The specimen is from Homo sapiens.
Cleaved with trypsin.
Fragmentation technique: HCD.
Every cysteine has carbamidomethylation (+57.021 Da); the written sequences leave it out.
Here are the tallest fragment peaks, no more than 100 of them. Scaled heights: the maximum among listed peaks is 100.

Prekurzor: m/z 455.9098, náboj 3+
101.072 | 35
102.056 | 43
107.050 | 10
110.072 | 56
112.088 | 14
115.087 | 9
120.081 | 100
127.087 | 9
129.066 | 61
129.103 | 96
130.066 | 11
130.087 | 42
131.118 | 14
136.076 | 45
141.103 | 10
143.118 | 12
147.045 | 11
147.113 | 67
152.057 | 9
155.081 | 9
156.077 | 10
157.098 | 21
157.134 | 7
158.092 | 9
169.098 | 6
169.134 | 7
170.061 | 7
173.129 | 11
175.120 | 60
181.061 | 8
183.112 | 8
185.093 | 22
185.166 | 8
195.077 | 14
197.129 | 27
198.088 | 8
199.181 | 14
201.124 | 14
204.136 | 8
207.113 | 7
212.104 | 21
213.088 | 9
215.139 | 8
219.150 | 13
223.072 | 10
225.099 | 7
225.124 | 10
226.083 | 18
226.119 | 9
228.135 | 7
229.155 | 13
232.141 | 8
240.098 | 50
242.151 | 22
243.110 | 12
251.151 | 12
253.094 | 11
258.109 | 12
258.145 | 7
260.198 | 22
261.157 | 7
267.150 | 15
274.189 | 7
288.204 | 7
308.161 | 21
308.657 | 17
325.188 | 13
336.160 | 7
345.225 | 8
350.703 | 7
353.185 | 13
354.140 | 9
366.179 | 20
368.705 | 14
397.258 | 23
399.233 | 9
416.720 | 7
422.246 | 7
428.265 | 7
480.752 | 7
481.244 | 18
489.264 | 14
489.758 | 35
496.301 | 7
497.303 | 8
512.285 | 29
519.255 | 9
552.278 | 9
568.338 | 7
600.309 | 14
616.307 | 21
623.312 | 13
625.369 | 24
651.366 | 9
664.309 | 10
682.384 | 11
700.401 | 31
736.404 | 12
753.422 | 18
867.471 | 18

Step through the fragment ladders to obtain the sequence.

Precursor m/z 455.9098 at 3+ works out to 1364.708 Da neutral mass.

Reading the y ions from the C-terminus, with water plus a proton (19.018) as the start:
y1 147.113: +128.095 = K
y2 260.198: +113.085 = L/I
y3 397.258: +137.060 = H
y4 512.285: +115.027 = D
y5 625.369: +113.084 = L/I
y6 753.422: +128.053 = Q
y7 867.471: +114.049 = N
What is left from the last y ion to MH+: 498.24 = a gap that this step does not resolve

That gives [gap 498.24]NQLDHLK; these steps do not settle the rest. Any L could be I.

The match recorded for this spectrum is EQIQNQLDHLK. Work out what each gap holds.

498.24 Da is EQIQ, whose residues add up to 498.244.
The peptide's calculated mass is 1364.705 Da.

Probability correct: 99%
Identified fragments:
101.072	immonium Q
102.056	a(1)
110.072	immonium H
129.103	y(1)-H2O
130.087	y(1)-NH3
147.113	y(1)
240.098	b(2)-H2O
258.109	b(2)
260.198	y(2)
353.185	b(3)-H2O
366.179	LDH internal
368.705	y(6)-NH3++
397.258	y(3)
481.244	b(4)-H2O
489.264	y(8)-H2O++
489.758	y(8)-NH3++
512.285	y(4)
625.369	y(5)
736.404	y(6)-NH3
753.422	y(6)
867.471	y(7)